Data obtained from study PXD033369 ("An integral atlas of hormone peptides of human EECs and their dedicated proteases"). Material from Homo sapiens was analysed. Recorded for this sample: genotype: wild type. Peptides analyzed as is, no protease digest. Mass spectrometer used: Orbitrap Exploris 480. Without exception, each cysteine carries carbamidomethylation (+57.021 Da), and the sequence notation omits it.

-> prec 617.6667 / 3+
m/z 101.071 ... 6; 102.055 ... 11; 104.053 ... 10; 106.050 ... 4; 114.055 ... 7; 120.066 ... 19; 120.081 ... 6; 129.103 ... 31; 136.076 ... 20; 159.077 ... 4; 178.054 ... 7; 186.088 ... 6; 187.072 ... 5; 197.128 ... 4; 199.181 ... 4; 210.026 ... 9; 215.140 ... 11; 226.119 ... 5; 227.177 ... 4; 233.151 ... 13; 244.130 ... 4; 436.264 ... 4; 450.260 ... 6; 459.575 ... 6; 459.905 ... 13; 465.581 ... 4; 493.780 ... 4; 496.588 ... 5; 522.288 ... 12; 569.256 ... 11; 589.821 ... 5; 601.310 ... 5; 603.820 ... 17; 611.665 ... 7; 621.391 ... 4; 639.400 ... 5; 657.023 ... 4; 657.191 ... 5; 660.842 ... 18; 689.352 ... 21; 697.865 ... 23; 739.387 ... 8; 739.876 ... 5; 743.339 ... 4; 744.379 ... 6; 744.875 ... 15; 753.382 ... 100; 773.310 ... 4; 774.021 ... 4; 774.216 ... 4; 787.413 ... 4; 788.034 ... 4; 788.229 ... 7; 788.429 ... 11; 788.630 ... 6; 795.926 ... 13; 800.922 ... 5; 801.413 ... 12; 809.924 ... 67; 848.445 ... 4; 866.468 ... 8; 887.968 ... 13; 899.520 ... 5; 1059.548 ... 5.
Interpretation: AKRPVSPYSGYNGQLLT
Match confidence: confident, 99%
Error: +5.2 ppm
Intensity explained: 60%
Organism: Homo sapiens
Observed mass: 1849.978 Da
Ion assignments: 101.07 (Imm-Q); 102.06 (y1-H2O); 120.07 (y1); 136.08 (Imm-Y); 186.09 (int GQ); 197.13 (int PV); 199.18 (int LL-CO); 215.14 (y2-H2O); 227.18 (int LL); 233.15 (y2); 450.26 (b8++); 493.78 (b9++); 522.29 (b10++); 603.82 (b11++); 611.67 (precursor-H2O+++); 621.39 (b6-H2O); 639.40 (b6); 660.84 (b12++); 689.35 (b13++); 744.38 (b14-H2O++); 744.88 (b14-NH3++); 753.38 (b14++); 800.92 (b15-H2O++); 801.41 (b15-NH3++); 809.92 (b15++); 866.47 (b16++); 899.52 (b8)